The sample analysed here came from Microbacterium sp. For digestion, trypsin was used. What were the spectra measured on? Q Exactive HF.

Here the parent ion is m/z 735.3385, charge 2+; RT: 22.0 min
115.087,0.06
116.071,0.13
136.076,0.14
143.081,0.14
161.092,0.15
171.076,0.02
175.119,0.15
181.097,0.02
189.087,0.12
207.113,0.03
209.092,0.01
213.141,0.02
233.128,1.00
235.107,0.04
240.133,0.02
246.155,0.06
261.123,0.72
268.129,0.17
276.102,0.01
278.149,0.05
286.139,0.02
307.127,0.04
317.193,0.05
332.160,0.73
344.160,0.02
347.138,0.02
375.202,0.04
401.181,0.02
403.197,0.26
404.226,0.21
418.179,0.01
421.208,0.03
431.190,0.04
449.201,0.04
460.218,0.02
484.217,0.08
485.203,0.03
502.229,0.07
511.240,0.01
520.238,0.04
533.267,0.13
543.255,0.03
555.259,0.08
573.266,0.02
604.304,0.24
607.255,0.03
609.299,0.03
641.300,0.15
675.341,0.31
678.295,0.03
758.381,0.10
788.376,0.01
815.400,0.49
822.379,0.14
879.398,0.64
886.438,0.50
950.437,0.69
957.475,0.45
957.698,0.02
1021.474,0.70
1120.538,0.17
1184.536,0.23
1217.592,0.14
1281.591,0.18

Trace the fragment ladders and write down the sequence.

The precursor ion at m/z 735.3385 carries charge 2+, so its neutral mass is 1468.662 Da.

The y ions, taken from the C-terminus, build up from water plus a proton (19.018):
y1 175.119: +156.101 = R
y2 246.155: +71.036 = A
y3 317.193: +71.038 = A
y4 404.226: +87.033 = S
y5 533.267: +129.041 = E
y6 604.304: +71.037 = A
y7 675.341: +71.037 = A
y8 822.379: +147.038 = M(+15.99)
y9 879.398: +57.019 = G
y10 950.437: +71.039 = A
y11 1021.474: +71.037 = A
y12 1184.536: +163.062 = Y
y13 1281.591: +97.055 = P
The gap from the last y ion to the whole peptide (MH+) is 188.08, which corresponds to a gap, perhaps G + M, or S + T

Beginning at a proton (1.007), read the b ions from the N-terminus:
b2 189.087: +188.080 = a gap, perhaps G + M, or S + T
b3 286.139: +97.052 = P
b4 449.201: +163.062 = Y
b5 520.238: +71.037 = A

From these steps alone: [188.080 Da]PYAAGM[Oxidation]AAESAAR.

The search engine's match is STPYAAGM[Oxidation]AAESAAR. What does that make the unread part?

- ST: calculated 188.080, observed 188.080
The peptide's calculated mass is 1468.662 Da.

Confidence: 0.99
Assignments: 175.12: y1, 246.16: y2, 317.19: y3, 404.23: y4, 533.27: y5, 604.30: y6, 675.34: y7, 822.38: y8, 879.40: y9, 950.44: y10, 1021.47: y11, 511.24: y11++, 1184.54: y12, 1281.59: y13, 641.30: y13++, 189.09: b2, 286.14: b3, 449.20: b4, 520.24: b5, 758.38: y8-CH4SO, 815.40: y9-CH4SO, 886.44: y10-CH4SO, 957.48: y11-CH4SO, 1120.54: y12-CH4SO, 1217.59: y13-CH4SO, 609.30: y13-CH4SO++, 171.08: b2-H2O, 268.13: b3-H2O, 431.19: b4-H2O, 502.23: b5-H2O, 573.27: b6-H2O, 161.09: a2, 421.21: a4, 115.09: internal-AA-CO, 143.08: internal-AA, 207.11: internal-YA-CO, 233.13: internal-PY-CO, 235.11: internal-YA, 261.12: internal-PY, 276.10: internal-AGM[Oxidation], 332.16: internal-PYA, 347.14: internal-AAGM[Oxidation], 403.20: internal-PYAA, 460.22: internal-PYAAG, 607.26: internal-PYAAGM[Oxidation], 136.08: imm. Y